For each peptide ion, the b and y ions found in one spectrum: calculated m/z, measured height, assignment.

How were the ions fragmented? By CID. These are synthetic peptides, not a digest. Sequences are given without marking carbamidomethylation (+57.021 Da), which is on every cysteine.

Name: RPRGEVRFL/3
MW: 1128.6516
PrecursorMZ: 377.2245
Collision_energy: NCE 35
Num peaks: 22
127.584 1 b2++
205.635 58 b3++
218.139 4 y3++
279.170 53 y2
332.195 9 y5++
348.201 120 b6++
360.706 9 y6++
410.262 5 b3
426.252 114 b7++
435.271 161 y3
438.756 72 y7++
467.284 10 b4
487.283 999 y8++
499.786 17 b8++
534.340 410 y4
596.326 4 b5
663.382 32 y5
695.395 6 b6
720.404 101 y6
851.496 1 b7
876.505 1 y7
973.558 1 y8

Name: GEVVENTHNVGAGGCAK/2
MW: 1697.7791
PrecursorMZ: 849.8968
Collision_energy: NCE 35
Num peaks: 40
286.140 121 b3
360.179 7 y8++
378.181 54 y3
385.208 49 b4
417.200 14 y9++
435.202 73 y4
485.730 17 y10++
492.223 254 y5
514.251 65 b5
536.254 34 y11++
540.259 3 b10++
563.261 134 y6
593.275 166 y12++
604.289 20 b12++
620.282 999 y7
628.294 134 b6
657.796 197 y13++
661.310 14 b14++
707.331 441 y14++
719.350 412 y8
729.341 94 b7
741.326 27 b15++
756.865 479 y15++
821.386 28 y16++
833.393 651 y9
866.400 198 b8
970.452 596 y10
980.443 285 b9
1071.500 373 y11
1079.512 677 b10
1136.533 134 b11
1185.543 507 y12
1207.570 273 b12
1264.592 84 b13
1314.586 344 y13
1321.613 46 b14
1413.654 74 y14
1481.644 65 b15
1512.722 2 y15
1552.681 80 b16

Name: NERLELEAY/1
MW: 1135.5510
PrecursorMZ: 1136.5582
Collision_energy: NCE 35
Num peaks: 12
382.161 54 y3
400.194 125 b3
495.245 20 y4
513.278 68 b4
624.288 73 y5
642.321 403 b5
737.372 20 y6
755.405 178 b6
884.447 999 b7
893.473 832 y7
955.484 394 b8
1022.515 68 y8

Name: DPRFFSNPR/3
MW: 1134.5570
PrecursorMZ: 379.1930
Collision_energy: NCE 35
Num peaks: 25
136.589 34 y2++
175.119 47 y1
185.098 89 b3++
193.611 50 y3++
213.087 40 b2
237.127 131 y4++
258.632 28 b4++
272.172 794 y2
310.661 96 y5++
332.166 344 b5++
369.188 120 b3
375.682 1 b6++
384.195 7 y6++
386.215 371 y3
432.704 260 b7++
462.246 162 y7++
473.247 999 y4
481.230 20 b8++
510.772 61 y8++
516.257 279 b4
620.315 46 y5
663.325 130 b5
750.357 35 b6
767.383 8 y6
864.400 12 b7

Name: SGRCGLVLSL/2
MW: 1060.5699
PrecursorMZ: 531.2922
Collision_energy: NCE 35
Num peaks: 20
219.134 523 y2
301.162 26 b3
316.153 7 b6++
332.218 231 y3
365.687 53 b7++
422.229 392 b8++
431.286 91 y4
459.266 12 y8++
461.193 18 b4
465.745 975 b9++
518.214 11 b5
544.370 10 y5
601.392 5 y6
631.298 232 b6
730.366 779 b7
761.423 17 y7
843.451 999 b8
917.524 2 y8
930.483 94 b9
974.545 1 y9

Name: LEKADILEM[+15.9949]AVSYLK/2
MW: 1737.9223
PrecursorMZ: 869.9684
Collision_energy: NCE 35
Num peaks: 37
243.134 1 b2
260.197 18 y2
371.229 40 b3
414.220 6 y7++
423.260 78 y3
442.266 130 b4
510.292 310 y4
530.273 10 b9++
535.284 9 y9++
557.293 185 b5
565.792 11 b10++
609.361 100 y5
615.326 12 b11++
649.339 11 y11++
658.842 24 b12++
670.377 325 b6
680.398 135 y6
740.374 77 b13++
748.905 999 y13++
783.461 279 b7
796.916 32 b14++
813.426 115 y14++
827.433 246 y7
912.504 142 b8
956.476 424 y8
1059.539 74 b9
1069.560 660 y9
1130.576 65 b10
1182.644 285 y10
1229.645 291 b11
1297.671 384 y11
1316.677 90 b12
1368.708 417 y12
1479.740 94 b13
1496.803 37 y13
1592.824 97 b14
1625.845 3 y14